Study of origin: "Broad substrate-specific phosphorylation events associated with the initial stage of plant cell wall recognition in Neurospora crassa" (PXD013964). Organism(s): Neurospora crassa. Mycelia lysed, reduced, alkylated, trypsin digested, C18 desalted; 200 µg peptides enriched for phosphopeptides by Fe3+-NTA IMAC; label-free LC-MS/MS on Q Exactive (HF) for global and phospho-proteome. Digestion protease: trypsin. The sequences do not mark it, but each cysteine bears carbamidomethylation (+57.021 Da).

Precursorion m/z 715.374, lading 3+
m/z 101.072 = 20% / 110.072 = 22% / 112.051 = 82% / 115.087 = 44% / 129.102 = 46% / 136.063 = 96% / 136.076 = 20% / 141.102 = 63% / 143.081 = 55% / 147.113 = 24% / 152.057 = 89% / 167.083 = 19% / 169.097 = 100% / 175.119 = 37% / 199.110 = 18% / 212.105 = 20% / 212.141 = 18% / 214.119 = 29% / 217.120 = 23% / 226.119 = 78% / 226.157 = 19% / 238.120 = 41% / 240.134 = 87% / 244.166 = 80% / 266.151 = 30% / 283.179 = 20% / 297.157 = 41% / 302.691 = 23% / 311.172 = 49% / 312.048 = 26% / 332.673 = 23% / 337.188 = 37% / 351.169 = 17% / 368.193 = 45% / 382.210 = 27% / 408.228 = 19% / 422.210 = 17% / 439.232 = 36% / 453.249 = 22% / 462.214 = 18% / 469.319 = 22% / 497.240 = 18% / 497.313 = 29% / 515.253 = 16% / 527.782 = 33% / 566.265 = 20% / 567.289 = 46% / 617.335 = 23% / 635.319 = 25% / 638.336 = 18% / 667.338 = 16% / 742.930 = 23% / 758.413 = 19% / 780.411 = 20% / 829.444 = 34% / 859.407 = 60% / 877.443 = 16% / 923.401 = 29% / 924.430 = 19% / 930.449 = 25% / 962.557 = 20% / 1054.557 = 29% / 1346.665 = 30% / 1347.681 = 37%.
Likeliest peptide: AAAPAAAQQPAAAPQAAETAAAPK [very strong, 99%]
Chemical formula: C92H150N28O31
Calculated mass: 2143.1022 Da
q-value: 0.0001
Protein match: NTF2 and RRM domain-containing protein (NCU07574, Q7S118)
Residues whose order the peaks leave open: A7-A13, P14-Q15, A17-A22
Ion assignments:
immonium Q 101.07
a2 115.09
y1-H2O 129.10
b2 143.08
y1 147.11
b3 214.12
y2-H2O 226.16
int(AAP) 240.13
y2 244.17
a4 283.18
int(QPA) 297.16
b4 311.17
int(QPAA) 368.19
b5 382.21
int(PAAAP) 408.23
int(PAAAQ) 439.23
b6 453.25
int(PQAAE) 497.24
y11^2 527.78
int(PAAAQQ) 567.29
b8-NH3 635.32
y8 758.41
y9 829.44
y11 1054.56